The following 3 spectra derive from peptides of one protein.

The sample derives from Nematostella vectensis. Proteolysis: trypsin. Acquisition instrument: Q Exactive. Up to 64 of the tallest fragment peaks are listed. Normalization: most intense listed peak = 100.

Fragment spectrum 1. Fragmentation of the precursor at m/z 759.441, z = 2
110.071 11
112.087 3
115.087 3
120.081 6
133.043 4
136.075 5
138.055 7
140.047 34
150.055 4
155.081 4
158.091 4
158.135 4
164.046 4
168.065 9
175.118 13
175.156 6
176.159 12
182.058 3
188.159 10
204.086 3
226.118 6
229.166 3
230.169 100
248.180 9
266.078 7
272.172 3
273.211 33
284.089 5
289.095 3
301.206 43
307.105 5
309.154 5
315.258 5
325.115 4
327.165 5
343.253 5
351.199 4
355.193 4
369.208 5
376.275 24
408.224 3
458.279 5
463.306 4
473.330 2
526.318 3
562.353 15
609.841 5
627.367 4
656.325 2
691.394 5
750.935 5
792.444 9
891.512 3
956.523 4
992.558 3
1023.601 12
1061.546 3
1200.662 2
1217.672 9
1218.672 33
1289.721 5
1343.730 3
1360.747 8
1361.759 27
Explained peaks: 226.118 internal PGA; 230.169 tag ion; 273.211 a1; 301.206 b1; 327.165 internal PGAT; 376.275 y1; 526.318 b4; 562.353 y2; 627.367 b5; 691.394 y3; 792.444 y4; 891.512 y5; 956.523 b8; 992.558 y6; 1217.672 y9
Sequence: [+229.1629]-APGATVTEWK[+229.1629]
How sure: near certain

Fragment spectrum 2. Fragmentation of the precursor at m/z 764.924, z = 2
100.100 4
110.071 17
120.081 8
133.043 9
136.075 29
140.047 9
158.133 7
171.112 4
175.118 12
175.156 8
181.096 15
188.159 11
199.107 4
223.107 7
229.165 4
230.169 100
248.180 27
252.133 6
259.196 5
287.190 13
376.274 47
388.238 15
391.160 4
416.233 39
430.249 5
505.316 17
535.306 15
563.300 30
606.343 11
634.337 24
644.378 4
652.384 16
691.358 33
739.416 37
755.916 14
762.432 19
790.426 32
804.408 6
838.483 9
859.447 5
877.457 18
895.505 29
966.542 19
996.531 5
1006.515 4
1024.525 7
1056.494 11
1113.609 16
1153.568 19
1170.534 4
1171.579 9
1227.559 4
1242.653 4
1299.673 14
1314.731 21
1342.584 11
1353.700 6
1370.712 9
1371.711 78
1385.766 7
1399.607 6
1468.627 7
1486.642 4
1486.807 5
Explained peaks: 120.081 imm(F); 230.169 tag ion; 259.196 a1; 287.190 b1; 376.274 y1; 388.238 a2; 416.233 b2; 505.316 y2; 535.306 a3; 563.300 b3; 606.343 a4; 634.337 b4; 652.384 y3; 691.358 b5; 739.416 y4; 755.916 parent-H2O++; 762.432 a6; 790.426 b6; 838.483 y5; 859.447 b7-H2O; 877.457 b7; 895.505 y6; 966.542 y7; 996.531 a8; 1006.515 b8-H2O; 1024.525 b8; 1113.609 y8; 1153.568 b9; 1242.653 y9
Sequence: [+229.1629]-GEFAGVSFEK[+229.1629]
How sure: near certain

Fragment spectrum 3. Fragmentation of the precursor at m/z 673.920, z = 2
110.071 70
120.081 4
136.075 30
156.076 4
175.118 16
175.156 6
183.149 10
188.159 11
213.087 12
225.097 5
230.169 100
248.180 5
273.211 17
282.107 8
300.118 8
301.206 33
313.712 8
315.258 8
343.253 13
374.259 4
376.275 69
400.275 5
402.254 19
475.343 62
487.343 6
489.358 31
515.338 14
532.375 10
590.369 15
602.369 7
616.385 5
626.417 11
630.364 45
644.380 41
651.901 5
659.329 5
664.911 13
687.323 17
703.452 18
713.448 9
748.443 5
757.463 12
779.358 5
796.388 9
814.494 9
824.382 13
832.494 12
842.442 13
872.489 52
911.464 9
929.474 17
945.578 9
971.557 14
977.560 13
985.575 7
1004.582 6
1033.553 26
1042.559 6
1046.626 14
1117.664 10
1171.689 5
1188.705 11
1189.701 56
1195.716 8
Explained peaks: 230.169 tag ion; 273.211 a1; 301.206 b1; 374.259 a2; 376.275 y1; 402.254 b2; 475.343 y2; 487.343 a3; 515.338 b3; 590.369 y3; 616.385 a4; 644.380 b4; 664.911 parent-H2O++; 703.452 y4; 757.463 b5; 832.494 y5; 872.489 b6; 945.578 y6; 971.557 b7; 1046.626 y7
Sequence: [+229.1629]-ATLEIDVK[+229.1629]
How sure: near certain

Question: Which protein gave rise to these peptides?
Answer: Uncharacterized protein (NEMVEDRAFT_v1g248206, A7SZE5).

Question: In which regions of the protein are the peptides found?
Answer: GEFAGVSFEK (166-175), ATLEIDVK (176-183), APGATVTEWK (184-193).

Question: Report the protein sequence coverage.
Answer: Residue count: 28 covered of 273 total (10%).